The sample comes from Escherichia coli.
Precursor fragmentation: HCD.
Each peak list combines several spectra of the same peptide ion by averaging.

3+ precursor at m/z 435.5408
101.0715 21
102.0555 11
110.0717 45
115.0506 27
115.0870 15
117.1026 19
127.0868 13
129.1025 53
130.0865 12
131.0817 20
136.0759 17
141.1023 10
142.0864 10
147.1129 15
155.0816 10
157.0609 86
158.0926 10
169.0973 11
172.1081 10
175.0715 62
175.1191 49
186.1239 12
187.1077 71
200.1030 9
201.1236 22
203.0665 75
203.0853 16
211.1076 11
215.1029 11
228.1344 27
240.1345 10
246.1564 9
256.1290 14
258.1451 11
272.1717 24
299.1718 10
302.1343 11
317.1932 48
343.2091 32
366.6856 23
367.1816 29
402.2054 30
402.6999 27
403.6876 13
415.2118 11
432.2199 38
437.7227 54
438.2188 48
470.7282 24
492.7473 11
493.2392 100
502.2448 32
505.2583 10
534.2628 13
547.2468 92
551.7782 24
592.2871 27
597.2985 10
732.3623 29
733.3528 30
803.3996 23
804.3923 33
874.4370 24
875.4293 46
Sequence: SDVQAAK(cm)DDAAR - 0.99
PTMs: carboxymethylation on K7 | Theoretical neutral mass: 1303.6004 Da | Source protein: Major outer membrane lipoprotein Lpp (lpp, P69776) | Residues whose order the peaks leave open: S1-D2
Ions assigned: 175.1191 = y_1 +R | 246.1564 = y_2 +A | 317.1932 = y_3 +A | 432.2199 = y_4 +D | 547.2468 = y_5 +D | 733.3528 = y_6 +K(cm) | 367.1816 = y_6++ | 804.3923 = y_7 +A | 402.6999 = y_7++ | 875.4293 = y_8 +A | 438.2188 = y_8++ | 502.2448 = y_9++ +Q | 551.7782 = y_10++ +V | 203.0665 = b_2 +SD | 302.1343 = b_3 +V | 158.0926 = y_1-NH3 | 493.2392 = y_9-H2O++ | 175.0715 = a_2 | 172.1081 = internal QA-CO | 187.1077 = internal DV-CO | 200.1030 = internal QA | 215.1029 = internal DV | 228.1344 = internal VQ | 258.1451 = internal AK(cm) | 299.1718 = internal VQA | 101.0715 = Imm-Q